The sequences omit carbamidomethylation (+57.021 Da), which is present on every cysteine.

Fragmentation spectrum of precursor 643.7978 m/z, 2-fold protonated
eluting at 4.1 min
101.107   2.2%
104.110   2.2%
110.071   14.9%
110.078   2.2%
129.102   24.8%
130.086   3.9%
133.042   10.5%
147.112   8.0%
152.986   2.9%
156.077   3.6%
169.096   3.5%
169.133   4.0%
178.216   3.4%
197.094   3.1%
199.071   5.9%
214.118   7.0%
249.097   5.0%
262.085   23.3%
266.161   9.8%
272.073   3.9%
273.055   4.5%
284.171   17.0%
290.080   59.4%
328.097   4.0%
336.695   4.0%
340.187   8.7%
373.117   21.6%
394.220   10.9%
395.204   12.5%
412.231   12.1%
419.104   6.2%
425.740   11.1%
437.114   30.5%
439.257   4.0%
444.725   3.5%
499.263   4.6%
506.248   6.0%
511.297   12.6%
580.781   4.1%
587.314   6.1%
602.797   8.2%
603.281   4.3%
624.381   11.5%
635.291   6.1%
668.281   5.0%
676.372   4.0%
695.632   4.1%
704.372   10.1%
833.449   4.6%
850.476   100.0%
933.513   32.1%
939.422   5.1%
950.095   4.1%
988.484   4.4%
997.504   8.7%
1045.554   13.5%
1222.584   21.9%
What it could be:
1. CEM(ox)PELVQHK: 99%
PTMs: oxidation on M3 | Calculated monoisotopic mass: 1285.5795 Da | Precursor mass error: +1.2 ppm | Bond coverage: 7 of 9 | Measured neutral mass: 1285.581 Da
Peak labels: {"y1": 147.11, "y2": 284.17, "y3": 412.23, "y4": 511.30, "y5": 624.38, "y7": 850.48, "y7^2": 425.74, "y8": 997.50, "y8^2": 499.26, "b2": 290.08, "b3": 437.11, "y1-18": 129.10, "y1-17": 130.09, "y2-18": 266.16, "y3-18": 394.22, "y3-17": 395.20, "y7-17": 833.45, "y8-64": 933.51, "b2-18": 272.07, "b3-64": 373.12, "b3-18": 419.10, "b8-64": 939.42, "a1": 133.04, "a2": 262.09, "PEL internal": 340.19, "PELV internal": 439.26, "PELVQH internal": 704.37, "K immonium": 101.11, "H immonium": 110.07}

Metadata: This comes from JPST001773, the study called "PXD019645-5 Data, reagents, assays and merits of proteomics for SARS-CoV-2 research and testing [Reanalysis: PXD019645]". Proteolysis: trypsin. The data come from Orbitrap Fusion Lumos.